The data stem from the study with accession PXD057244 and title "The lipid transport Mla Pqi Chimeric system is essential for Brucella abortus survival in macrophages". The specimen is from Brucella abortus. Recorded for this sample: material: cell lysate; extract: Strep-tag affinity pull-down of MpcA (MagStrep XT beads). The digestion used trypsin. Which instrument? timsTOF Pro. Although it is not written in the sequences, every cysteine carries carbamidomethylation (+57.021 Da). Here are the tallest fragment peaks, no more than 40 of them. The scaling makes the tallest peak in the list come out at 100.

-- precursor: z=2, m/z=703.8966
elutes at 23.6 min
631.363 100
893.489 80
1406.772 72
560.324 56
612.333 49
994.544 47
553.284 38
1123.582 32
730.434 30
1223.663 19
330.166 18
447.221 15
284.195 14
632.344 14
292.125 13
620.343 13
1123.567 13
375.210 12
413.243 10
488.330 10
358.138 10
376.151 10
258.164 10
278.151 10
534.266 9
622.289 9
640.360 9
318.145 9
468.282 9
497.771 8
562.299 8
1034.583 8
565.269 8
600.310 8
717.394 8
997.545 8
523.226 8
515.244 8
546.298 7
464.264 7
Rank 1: AIVETYVAGKPMK (good)
Modifications: none; Molecular formula: C64H107N15O18S; Calculated monoisotopic mass: 1405.7639 Da; Precursor mass error: +10.5 ppm; Matched intensity: 65%; Backbone bonds with an ion: 8 of 12; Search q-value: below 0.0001
Matched peaks: 631.363 is y6+; 893.489 is y8+; 1406.772 is p+; 560.324 is y5+; 994.544 is y9+; 553.284 is y10-H2O++; 1123.582 is y10+; 730.434 is y7+; 330.166 is int VET; 284.195 is b3+; 375.210 is y3+; 413.243 is b4+; 278.151 is y2+; 497.771 is y9++; 562.299 is y10++